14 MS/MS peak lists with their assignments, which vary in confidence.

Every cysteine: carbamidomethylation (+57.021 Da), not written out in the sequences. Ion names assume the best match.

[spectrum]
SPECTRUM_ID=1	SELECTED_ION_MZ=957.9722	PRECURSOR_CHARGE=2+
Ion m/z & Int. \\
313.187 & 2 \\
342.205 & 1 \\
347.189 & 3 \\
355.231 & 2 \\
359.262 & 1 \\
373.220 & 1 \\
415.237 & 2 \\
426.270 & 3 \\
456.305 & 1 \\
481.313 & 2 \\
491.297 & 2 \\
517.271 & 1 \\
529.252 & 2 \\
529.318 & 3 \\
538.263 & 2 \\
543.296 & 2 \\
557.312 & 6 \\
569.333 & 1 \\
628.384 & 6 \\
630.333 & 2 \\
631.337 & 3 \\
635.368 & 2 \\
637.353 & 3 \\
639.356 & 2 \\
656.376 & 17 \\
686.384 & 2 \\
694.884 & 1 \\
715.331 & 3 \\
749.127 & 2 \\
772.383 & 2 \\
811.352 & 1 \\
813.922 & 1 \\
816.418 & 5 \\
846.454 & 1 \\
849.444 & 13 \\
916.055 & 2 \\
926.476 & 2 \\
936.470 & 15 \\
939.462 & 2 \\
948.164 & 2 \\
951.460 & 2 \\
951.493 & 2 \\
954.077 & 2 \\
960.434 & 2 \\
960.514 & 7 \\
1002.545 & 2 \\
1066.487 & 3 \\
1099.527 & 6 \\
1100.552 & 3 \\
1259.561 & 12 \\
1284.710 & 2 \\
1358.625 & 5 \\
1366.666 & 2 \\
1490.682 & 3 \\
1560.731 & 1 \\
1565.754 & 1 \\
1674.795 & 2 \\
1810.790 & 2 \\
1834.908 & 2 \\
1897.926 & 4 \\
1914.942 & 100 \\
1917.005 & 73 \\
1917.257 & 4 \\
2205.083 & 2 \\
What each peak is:
637.35: y4
849.44: y6 +PD
936.47: y7 +S
1099.53: y8 +Y
1259.56: y9 +C
1358.63: y10 +V
1560.73: y12 +AM
355.23: b3 +IQL
426.27: b4 +A
557.31: b5 +M
656.38: b6 +V
816.42: b7 +C
1066.49: b9 +YS
639.36: b6-NH3
529.32: a5
628.38: a6
313.19: int. QLA
415.24: int. LAMV
Top hit: IQLAMVCYSPDFEK(hib)K, medium or IQLAMVCYSPDFEKK(hib), very low
Source protein: Glutathione S-transferase Mu 2 (Gstm2, P15626)

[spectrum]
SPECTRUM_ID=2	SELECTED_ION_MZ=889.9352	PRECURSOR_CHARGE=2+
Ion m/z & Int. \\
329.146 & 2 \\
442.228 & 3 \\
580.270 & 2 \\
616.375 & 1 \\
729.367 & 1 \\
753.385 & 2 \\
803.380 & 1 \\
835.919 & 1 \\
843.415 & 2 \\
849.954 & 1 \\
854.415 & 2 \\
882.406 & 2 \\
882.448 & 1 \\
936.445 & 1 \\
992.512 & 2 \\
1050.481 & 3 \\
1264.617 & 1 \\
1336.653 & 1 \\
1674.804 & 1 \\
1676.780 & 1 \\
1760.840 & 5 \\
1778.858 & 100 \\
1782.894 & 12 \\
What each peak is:
580.27: y4
936.45: y7 +QDL
1050.48: y8 +N
1264.62: y9 +K(hib)
753.39: y11++ +LQ
854.42: y13++ +DS
729.37: b6
843.42: b7 +N
1778.86: precursor
Top hit: ADSLQK(hib)NQDLEFER, low

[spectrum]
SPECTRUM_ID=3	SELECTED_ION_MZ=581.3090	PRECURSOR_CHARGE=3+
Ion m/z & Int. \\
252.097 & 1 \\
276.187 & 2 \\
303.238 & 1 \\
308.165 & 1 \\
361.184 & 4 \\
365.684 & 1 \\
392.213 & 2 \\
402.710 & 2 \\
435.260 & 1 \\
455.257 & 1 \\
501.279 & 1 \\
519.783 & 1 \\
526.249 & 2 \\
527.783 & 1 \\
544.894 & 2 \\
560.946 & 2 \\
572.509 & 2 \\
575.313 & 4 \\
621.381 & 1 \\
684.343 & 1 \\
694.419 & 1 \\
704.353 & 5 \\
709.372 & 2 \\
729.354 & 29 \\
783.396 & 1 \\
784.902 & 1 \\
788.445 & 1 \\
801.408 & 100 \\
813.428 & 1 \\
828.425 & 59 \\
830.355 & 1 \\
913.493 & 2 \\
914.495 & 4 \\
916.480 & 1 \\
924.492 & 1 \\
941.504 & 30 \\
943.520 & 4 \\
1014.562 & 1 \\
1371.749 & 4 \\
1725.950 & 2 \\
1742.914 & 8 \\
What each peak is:
361.18: y3 +ADR
575.31: y4 +K(hib)
704.35: y5 +E
801.41: y6 +P
914.50: y7 +L
729.35: b6
828.43: b7 +V
941.50: b8 +L
519.78: b9++ +P
783.40: y6-H2O
Top hit: HTTIFEVLPEK(hib)ADR, low

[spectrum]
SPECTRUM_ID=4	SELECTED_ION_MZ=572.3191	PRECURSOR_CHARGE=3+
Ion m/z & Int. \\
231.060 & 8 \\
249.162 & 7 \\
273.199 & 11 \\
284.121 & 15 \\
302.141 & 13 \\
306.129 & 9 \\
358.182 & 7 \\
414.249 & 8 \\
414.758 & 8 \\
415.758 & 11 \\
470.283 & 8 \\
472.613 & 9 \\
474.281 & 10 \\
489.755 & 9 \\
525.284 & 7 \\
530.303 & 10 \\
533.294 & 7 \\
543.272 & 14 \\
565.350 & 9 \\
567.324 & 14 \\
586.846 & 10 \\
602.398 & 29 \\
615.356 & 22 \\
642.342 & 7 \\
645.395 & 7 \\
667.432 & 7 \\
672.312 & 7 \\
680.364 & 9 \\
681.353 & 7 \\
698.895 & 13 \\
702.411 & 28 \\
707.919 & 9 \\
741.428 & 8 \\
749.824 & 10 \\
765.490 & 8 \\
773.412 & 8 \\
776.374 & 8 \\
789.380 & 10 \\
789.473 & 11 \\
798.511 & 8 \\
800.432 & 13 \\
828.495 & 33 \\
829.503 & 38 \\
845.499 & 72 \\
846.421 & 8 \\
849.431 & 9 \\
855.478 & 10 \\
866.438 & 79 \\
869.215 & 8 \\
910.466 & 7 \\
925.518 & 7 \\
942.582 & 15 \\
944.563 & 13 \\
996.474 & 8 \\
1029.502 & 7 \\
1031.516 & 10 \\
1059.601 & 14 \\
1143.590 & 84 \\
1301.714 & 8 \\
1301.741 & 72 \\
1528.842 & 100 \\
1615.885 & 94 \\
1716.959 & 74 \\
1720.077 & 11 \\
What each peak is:
602.40: y4
845.50: y6 +GW
944.56: y7 +V
1059.60: y8 +D
530.30: y8++
586.85: y9++ +L
615.36: y10++ +G
1528.84: y13 +DLA
1615.89: y14 +S
543.27: b6
698.90: y12-NH3++
284.12: b3-H2O
Top hit: VSDLAGLDVGWK(lac)VRK, medium

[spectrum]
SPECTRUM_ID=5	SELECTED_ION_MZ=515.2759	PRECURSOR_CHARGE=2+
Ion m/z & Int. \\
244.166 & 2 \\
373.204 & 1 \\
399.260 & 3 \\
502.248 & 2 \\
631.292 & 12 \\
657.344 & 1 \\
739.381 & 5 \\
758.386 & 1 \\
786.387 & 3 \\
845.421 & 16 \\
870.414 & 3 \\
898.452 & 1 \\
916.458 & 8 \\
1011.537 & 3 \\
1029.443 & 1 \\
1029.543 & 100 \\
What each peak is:
244.17: y2 +PK
373.20: y3 +E
502.25: y4 +E
631.29: y5 +E
845.42: y6 +K(hib)
916.46: y7 +A
399.26: b3 +LAK(hib)
657.34: b5 +EE
786.39: b6 +E
898.45: y7-H2O
758.39: a6
1029.54: precursor
Top hit: LAK(hib)EEEPK, fairly high
Cleavages seen: 6 of 7 | Source protein: MICOS complex subunit Mic27 (Apool, Q78IK4)

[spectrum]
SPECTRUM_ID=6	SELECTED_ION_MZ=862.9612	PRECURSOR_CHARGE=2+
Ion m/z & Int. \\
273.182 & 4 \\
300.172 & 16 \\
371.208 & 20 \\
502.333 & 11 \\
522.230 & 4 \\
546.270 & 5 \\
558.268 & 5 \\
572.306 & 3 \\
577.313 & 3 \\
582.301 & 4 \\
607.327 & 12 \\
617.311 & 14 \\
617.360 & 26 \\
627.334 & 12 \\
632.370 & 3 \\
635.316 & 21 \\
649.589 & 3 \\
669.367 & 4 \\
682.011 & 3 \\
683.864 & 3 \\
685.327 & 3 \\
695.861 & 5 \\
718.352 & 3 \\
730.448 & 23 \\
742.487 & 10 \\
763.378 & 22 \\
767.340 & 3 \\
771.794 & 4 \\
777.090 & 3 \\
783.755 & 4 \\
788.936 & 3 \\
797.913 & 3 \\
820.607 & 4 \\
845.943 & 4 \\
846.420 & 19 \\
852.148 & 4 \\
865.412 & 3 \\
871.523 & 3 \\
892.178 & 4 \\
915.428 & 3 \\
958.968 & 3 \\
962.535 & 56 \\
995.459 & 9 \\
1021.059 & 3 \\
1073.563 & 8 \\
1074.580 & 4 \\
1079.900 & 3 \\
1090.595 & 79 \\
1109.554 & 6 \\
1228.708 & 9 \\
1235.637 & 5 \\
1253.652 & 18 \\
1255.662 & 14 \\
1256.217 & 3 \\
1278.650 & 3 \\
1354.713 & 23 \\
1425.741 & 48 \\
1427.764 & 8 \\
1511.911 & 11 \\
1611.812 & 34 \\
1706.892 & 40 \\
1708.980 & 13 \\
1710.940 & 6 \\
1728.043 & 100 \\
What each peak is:
502.33: y3 +K(hib)IR
617.36: y4 +D
730.45: y5 +L
962.54: y7 +TM
1090.60: y8 +Q
1253.65: y9 +Y
627.33: y9++
1354.71: y10 +T
1425.74: y11 +A
1611.81: y12 +W
300.17: b2 +IW
371.21: b3 +A
635.32: b5 +TY
763.38: b6 +Q
995.46: b8 +TM
1073.56: y8-NH3
1235.64: y9-H2O
797.91: y12-NH3++
617.31: b5-H2O
846.42: b7-H2O
607.33: a5
Top hit: IWATYQTMLDK(hib)IR, fairly high
Cleavages seen: 9 of 12 | Source protein: Collagen alpha-1(XVIII) chain (Col18a1, P39061)

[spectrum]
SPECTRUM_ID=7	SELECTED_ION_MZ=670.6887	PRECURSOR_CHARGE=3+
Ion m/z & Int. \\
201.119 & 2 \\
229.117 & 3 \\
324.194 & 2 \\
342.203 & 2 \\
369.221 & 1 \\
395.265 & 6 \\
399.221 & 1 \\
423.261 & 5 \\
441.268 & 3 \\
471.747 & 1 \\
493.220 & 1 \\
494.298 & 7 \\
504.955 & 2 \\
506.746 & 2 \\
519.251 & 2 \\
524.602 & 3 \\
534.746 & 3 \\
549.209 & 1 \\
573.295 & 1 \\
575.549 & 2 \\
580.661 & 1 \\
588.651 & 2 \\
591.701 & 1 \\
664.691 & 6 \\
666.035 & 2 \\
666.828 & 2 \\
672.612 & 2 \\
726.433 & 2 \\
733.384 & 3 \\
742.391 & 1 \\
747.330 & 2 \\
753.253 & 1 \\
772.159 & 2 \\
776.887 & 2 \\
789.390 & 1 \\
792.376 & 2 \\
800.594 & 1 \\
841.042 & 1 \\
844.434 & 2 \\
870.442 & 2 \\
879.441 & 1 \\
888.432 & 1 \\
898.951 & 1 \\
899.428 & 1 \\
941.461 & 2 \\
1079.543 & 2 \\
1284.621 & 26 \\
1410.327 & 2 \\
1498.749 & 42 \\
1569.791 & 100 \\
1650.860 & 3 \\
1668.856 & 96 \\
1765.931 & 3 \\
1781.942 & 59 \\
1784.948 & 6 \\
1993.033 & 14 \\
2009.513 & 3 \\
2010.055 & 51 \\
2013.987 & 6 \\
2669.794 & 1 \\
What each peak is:
519.25: y4
733.38: y6 +TL
870.44: y7 +H
1284.62: y11
1498.75: y12 +K(hib)
1569.79: y13 +A
1668.86: y14 +V
1781.94: y15 +I
229.12: b2 +EV
342.20: b3 +I
441.27: b4 +V
726.43: b6 +AK(hib)
776.89: y13-NH3++
1650.86: y14-H2O
324.19: b3-H2O
423.26: b4-H2O
494.30: b5-H2O
664.69: precursor-H2O+++
2010.06: precursor
Top hit: EVIVAK(hib)DEVAHTLTENR, fairly high
Cleavages seen: 8 of 16 | Source protein: RAC-alpha serine/threonine-protein kinase (Akt1, P31750)

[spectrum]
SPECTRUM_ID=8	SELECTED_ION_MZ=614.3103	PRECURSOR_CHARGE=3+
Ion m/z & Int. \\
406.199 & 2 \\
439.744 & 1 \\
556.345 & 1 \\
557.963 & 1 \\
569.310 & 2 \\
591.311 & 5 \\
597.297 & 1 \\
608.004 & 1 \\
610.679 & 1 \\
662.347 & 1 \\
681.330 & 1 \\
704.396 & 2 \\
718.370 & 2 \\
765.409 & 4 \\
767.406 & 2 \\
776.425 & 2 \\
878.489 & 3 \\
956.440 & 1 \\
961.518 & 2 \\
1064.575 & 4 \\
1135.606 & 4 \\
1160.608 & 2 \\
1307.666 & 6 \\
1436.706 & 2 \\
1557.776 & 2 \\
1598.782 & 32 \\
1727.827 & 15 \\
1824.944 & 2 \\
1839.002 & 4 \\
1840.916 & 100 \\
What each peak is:
1160.61: y9
1307.67: y10 +F
718.37: y11++ +Q
1598.78: y12 +Y
1727.83: y13 +E
406.20: b3 +IEY
681.33: b5 +QF
1840.92: precursor
Top hit: IEYQFFEDK(hib)HSAIK, very low or IEYQFFEDKHSAIK(hib), very low

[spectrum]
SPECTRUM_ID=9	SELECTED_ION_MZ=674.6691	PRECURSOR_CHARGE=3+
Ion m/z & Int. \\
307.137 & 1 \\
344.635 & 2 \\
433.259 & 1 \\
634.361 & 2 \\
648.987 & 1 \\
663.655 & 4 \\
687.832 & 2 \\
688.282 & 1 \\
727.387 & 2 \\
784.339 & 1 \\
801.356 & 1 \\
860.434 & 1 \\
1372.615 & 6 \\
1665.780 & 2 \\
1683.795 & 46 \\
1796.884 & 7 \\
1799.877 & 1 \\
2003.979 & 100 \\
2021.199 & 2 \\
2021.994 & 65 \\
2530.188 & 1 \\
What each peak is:
307.14: y2 +CK
688.28: y5 +HED
344.64: y5++
801.36: y6 +I
1372.62: y11
1683.80: y13 +PK(hib)
1796.88: y14 +L
784.34: y6-NH3
1665.78: y13-H2O
727.39: b12-H2O++
2021.99: precursor
Top hit: QPLPK(hib)TEVNQIHEDCK, low

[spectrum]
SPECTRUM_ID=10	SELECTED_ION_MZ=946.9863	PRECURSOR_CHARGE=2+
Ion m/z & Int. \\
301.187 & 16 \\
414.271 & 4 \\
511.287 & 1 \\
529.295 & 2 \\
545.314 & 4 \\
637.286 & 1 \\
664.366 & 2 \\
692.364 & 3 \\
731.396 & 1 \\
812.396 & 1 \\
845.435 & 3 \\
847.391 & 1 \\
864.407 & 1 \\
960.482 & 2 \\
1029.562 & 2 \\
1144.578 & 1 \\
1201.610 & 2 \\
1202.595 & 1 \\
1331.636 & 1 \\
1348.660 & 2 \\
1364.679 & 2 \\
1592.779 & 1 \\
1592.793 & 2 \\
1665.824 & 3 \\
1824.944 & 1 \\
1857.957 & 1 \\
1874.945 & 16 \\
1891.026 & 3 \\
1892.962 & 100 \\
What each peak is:
301.19: y3 +PGK
414.27: y4 +I
545.31: y5 +M
731.40: y6 +W
845.44: y7 +N
1029.56: y9 +LA
1144.58: y10 +D
1201.61: y11 +G
1364.68: y12 +Y
1665.82: y14 +SK(hib)
529.30: b4
692.36: b5 +Y
864.41: b7 +GD
1348.66: b11
1592.78: b13 +MI
511.29: b4-H2O
847.39: b7-NH3
960.48: b8-NH3
1331.64: b11-NH3
664.37: a5
1892.96: precursor
Top hit: QVSK(hib)YGDLANWMIPGK, fairly high
Cleavages seen: 10 of 15 | Source protein: Succinyl-CoA:3-ketoacid coenzyme A transferase 1, mitochondrial (Oxct1, Q9D0K2)

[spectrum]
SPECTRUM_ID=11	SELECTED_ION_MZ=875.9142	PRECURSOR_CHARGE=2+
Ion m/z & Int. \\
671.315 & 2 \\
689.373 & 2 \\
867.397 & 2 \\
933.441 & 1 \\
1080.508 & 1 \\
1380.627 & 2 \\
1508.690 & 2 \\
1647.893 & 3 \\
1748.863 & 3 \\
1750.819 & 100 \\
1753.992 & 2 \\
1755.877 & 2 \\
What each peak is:
689.37: y5
933.44: y7 +ED
1080.51: y8 +F
1380.63: y10 +HY
1508.69: y11 +Q
671.32: b5
867.40: precursor-NH3++
1750.82: precursor
Top hit: IEQHYFEDWGK(hib)GR, very low

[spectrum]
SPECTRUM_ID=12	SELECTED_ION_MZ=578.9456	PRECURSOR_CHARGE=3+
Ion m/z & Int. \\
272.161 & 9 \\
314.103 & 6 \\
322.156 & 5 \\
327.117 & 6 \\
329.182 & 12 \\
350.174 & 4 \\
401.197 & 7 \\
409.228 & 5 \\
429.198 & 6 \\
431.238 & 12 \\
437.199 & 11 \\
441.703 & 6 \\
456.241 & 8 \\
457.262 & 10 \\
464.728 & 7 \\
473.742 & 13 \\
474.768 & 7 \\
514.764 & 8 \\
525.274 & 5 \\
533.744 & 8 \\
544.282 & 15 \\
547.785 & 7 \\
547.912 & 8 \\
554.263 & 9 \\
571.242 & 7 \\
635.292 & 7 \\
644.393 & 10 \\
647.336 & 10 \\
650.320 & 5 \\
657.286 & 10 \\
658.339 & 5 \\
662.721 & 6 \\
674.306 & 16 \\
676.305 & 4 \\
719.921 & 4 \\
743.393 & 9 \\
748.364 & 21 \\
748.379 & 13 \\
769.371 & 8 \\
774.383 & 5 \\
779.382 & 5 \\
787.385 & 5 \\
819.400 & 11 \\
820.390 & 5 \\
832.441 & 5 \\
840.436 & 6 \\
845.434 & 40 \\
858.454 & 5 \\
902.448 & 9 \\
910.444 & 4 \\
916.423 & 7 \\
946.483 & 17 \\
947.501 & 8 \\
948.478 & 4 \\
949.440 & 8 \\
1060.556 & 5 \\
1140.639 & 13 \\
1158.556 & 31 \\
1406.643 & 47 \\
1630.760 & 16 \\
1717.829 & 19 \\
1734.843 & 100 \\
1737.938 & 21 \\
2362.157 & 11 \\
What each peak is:
431.24: y3 +HFK
748.36: y6 +TSE
819.40: y7 +A
1406.64: y12
329.18: b2 +NK(hib)
674.31: b5 +TED
787.39: b6 +L
916.42: b7 +E
401.20: y7-H2O++
1158.56: y10-H2O
769.37: b6-H2O
429.20: int. DLEA
Top hit: NK(hib)TEDLEATSEHFK, very low

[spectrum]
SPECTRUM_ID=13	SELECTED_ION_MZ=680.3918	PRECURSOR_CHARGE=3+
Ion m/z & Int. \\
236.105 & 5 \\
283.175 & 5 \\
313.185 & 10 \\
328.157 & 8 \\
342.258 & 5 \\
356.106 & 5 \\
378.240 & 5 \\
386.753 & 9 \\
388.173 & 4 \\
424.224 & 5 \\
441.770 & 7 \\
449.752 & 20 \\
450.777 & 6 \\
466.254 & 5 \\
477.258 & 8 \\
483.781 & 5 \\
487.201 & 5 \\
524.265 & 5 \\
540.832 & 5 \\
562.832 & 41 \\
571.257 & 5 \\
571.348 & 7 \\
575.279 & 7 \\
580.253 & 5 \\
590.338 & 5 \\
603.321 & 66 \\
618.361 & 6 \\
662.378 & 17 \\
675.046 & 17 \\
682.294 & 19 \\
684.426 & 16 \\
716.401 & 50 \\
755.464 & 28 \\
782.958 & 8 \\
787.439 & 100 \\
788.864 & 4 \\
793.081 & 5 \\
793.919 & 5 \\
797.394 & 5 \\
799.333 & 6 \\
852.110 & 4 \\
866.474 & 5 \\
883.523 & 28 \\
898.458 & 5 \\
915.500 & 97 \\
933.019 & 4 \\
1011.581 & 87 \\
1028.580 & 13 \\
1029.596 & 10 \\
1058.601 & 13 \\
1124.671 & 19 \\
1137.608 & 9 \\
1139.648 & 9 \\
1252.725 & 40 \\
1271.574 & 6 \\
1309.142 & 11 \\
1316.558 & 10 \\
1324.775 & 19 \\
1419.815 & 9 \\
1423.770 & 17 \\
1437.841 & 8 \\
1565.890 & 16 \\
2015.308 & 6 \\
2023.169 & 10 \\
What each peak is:
603.32: y5
716.40: y6 +L
787.44: y7 +A
915.50: y8 +Q
1028.58: y9 +I
684.43: b5
755.46: b6 +A
378.24: b6++
883.52: b7 +Q
1011.58: b8 +Q
1124.67: b9 +I
562.83: b9++
1252.73: b10 +Q
662.38: b11++ +A
782.96: b13++ +LQ
933.02: b16++ +SNV
898.46: y8-NH3
618.36: b10-NH3++
1419.82: b12-NH3
313.19: int. IQA
Top hit: KVIEK(hib)AQQIQALQSNVR, medium or K(hib)VIEKAQQIQALQSNVR, very low
Source protein: Fibrinogen alpha chain (Fga, E9PV24)

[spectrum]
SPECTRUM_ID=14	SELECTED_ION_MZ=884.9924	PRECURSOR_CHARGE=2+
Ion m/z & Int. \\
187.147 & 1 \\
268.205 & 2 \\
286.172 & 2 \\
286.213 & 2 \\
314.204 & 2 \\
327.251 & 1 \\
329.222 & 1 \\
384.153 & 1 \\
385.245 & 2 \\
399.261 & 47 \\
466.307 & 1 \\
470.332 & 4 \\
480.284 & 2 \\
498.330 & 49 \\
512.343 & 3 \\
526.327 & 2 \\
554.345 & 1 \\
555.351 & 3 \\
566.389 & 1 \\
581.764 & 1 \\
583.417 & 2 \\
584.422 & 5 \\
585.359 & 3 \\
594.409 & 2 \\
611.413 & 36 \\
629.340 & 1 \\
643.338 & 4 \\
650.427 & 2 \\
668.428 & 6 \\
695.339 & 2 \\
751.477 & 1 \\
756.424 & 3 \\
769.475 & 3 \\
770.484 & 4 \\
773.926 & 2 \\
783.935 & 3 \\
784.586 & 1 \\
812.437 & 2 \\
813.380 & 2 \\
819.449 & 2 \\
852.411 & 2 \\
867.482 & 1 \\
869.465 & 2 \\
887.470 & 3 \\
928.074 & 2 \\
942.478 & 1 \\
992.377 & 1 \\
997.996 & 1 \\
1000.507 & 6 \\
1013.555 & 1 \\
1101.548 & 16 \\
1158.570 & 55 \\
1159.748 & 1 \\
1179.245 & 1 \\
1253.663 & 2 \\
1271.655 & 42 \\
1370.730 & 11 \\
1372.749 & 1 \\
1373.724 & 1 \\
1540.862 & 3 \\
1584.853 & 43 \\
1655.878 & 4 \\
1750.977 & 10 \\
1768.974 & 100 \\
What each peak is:
480.28: y4
643.34: y5 +Y
756.42: y6 +L
1000.51: y8 +DE
1101.55: y9 +T
1158.57: y10 +G
1271.66: y11 +L
1370.73: y12 +V
1584.85: y13 +K(hib)
1655.88: y14 +A
399.26: b3 +IAK(hib)
498.33: b4 +V
611.41: b5 +L
668.43: b6 +G
769.48: b7 +T
385.25: b7++
1013.56: b9 +DE
1253.66: y11-H2O
783.94: y13-H2O++
819.45: y14-H2O++
650.43: b6-H2O
751.48: b7-H2O
867.48: b8-NH3
470.33: a4
583.42: a5
1768.97: precursor
384.15: int. YGY
Top hit: IAK(hib)VLGTDELYGYLK, fairly high
Cleavages seen: 10 of 14

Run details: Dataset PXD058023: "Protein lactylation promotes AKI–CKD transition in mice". Material from Mus musculus was analysed. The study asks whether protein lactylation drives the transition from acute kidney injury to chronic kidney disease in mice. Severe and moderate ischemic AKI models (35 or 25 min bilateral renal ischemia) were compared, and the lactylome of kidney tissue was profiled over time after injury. The proteins were cleaved with trypsin. Measurements were performed with timsTOF Pro as the instrument. Fragments with a clear isotope pattern were recalculated as singly charged ions.